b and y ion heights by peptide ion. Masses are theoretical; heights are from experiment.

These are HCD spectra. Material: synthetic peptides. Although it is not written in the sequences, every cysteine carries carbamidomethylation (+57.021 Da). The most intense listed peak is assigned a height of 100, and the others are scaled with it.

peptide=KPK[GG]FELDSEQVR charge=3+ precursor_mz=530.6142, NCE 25
175.119/10 [y1]  226.155/5 [b2]  266.148/1 [y4++]  274.187/11 [y2]  308.184/2 [b4++]
309.664/12 [y5++]  367.177/8 [y6++]  372.706/17 [b5++]  402.246/29 [y3]  423.719/7 [y7++]
429.248/32 [b6++]  468.293/5 [b3]  486.761/27 [b7++]  530.277/22 [b8++]  531.289/45 [y4]
594.798/3 [b9++]  615.361/12 [b4]  618.321/80 [y5]  658.828/4 [b10++]  682.844/3 [y10++]
708.362/2 [b11++]  731.370/13 [y11++]  733.348/100 [y6]  744.404/58 [b5]  846.432/26 [y7]
857.488/19 [b6]  972.515/11 [b7]  975.474/3 [y8]  1059.547/2 [b8]  1188.589/2 [b9]

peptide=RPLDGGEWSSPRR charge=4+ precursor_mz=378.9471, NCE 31
175.119/85 [y1]  214.640/8 [y3++]  254.161/72 [b2]  258.156/13 [y4++]  301.672/64 [y5++]
367.245/31 [b3]  394.712/100 [y6++]  428.273/5 [y3]  459.233/27 [y7++]  482.272/28 [b4]
487.744/24 [y8++]  516.255/55 [y9++]  539.294/18 [b5]  573.768/12 [y10++]  596.315/18 [b6]
602.337/11 [y5]  725.358/5 [b7]

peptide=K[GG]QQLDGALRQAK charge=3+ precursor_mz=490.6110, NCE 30
147.113/20 [y1]  218.150/3 [y2]  343.719/5 [y6++]  364.190/4 [b5++]  371.204/18 [b2]
372.230/100 [y7++]  428.220/5 [b7++]  429.743/21 [y8++]  486.285/39 [y9++]  499.262/24 [b3]
502.310/12 [y4]  550.315/97 [y10++]  612.346/9 [b4]  614.344/61 [y11++]  615.394/16 [y5]
626.841/6 [b10++]  662.360/12 [b11++]  727.373/14 [b5]  743.452/32 [y7]  784.395/5 [b6]
858.479/27 [y8]  971.563/10 [y9]  1099.622/6 [y10]

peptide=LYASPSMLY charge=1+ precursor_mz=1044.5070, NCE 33
277.155/67 [b2]  295.165/25 [y2]  348.192/27 [b3]  426.206/13 [y3]  435.224/21 [b4]
532.277/8 [b5]  610.291/100 [y5]  697.323/8 [y6]  750.349/22 [b7]

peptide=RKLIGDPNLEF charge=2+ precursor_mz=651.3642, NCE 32
166.086/23 [y1]  285.203/2 [b2]  295.129/3 [y2]  342.214/5 [b6++]  390.740/3 [b7++]
398.287/4 [b3]  447.761/52 [b8++]  504.303/31 [b9++]  511.371/12 [b4]  568.393/6 [b5]
568.825/14 [b10++]  619.309/8 [y5]  683.420/100 [b6]  780.473/2 [b7]  894.516/48 [b8]
1007.600/17 [b9]  1136.642/5 [b10]

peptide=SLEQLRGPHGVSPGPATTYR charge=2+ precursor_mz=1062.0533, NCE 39
175.119/100 [y1]  201.123/58 [b2]  330.166/38 [b3]  338.182/23 [y2]  439.230/14 [y3]
458.225/23 [b4]  538.286/30 [b10++]  540.278/15 [y4]  553.285/7 [y11++]  571.309/13 [b5]
587.820/14 [b11++]  631.336/26 [b12++]  698.852/7 [y14++]  708.367/39 [y6]  727.410/66 [b6]
756.900/8 [b15++]  765.389/11 [y7]  776.903/7 [y15++]  784.431/29 [b7]  833.445/18 [y16++]
862.442/87 [y8]  897.474/30 [y17++]  949.474/75 [y9]  1018.543/33 [b9]  1048.542/28 [y10]
1075.564/21 [b10]  1105.564/81 [y11]  1174.633/35 [b11]  1242.623/24 [y12]  1261.665/30 [b12]
1339.675/47 [y13]  1396.697/96 [y14]  1415.739/17 [b14]

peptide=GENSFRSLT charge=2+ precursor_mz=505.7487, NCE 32
120.066/30 [y1]  187.071/44 [b2]  233.150/4 [y2]  388.146/6 [b4]  476.283/25 [y4]
623.351/46 [y5]  691.316/14 [b6]  710.383/54 [y6]  778.348/16 [b7]  824.426/100 [y7]
891.432/15 [b8]

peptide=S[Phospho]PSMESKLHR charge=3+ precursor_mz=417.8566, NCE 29
156.593/10 [y2++]  175.119/60 [y1]  213.135/16 [y3++]  265.058/3 [b2]  277.182/7 [y4++]
312.178/77 [y2]  320.698/50 [y5++]  425.262/100 [y3]  450.740/35 [y7++]  494.256/48 [y8++]
542.782/28 [y9++]  553.357/16 [y4]  640.389/29 [y5]  769.432/25 [y6]  900.472/5 [y7]
987.504/8 [y8]

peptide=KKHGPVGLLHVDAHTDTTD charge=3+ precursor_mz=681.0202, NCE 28
129.102/100 [b2++]  134.045/9 [y1]  235.092/34 [y2]  257.197/43 [b2]  336.140/8 [y3]
394.256/11 [b3]  409.256/6 [b8++]  465.798/18 [b9++]  534.327/33 [b10++]  552.215/6 [y5]
556.236/25 [y10++]  583.861/18 [b11++]  612.778/6 [y11++]  641.375/15 [b12++]  689.274/6 [y6]
745.423/20 [b14++]  760.311/12 [y7]  824.402/33 [y16++]  853.460/20 [b16++]  875.338/18 [y8]
892.932/61 [y17++]  903.984/9 [b17++]  930.588/26 [b9]  974.406/20 [y9]  1111.465/9 [y10]